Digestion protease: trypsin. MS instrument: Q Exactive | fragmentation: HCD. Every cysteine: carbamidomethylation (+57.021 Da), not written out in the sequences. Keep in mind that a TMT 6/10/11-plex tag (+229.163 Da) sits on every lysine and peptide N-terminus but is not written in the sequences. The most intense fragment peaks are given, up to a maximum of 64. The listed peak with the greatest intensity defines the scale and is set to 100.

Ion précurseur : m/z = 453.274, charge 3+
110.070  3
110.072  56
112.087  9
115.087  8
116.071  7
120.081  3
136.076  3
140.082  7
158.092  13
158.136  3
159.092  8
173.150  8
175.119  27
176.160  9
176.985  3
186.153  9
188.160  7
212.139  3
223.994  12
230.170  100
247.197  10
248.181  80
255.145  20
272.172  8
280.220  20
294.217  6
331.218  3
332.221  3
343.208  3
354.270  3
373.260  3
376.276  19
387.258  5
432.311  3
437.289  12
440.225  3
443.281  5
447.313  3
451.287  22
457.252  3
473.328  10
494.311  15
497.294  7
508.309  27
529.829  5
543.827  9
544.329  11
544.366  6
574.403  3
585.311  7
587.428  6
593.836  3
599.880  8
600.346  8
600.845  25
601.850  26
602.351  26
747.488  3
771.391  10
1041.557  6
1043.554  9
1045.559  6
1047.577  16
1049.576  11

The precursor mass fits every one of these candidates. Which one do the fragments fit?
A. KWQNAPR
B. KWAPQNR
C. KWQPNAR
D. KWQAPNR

A; KWQNAPR.

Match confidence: 99%
Peak assignments: Imm-R-NH3 at 112.087 | y1-NH3 at 158.092 | Imm-W at 159.092 | y1 at 175.119 | cleaved tag at 230.170 | y2-NH3 at 255.145 | y2 at 272.172 | b1^2 at 294.217 | y3 at 343.208 | b2^2 at 387.258 | y4-NH3 at 440.225 | b3^2 at 451.287 | y4 at 457.252 | b4^2 at 508.309 | b5^2 at 543.827 | b5^2 13C at 544.329 | y5 at 585.311 | b1 at 587.428 | y6 at 771.391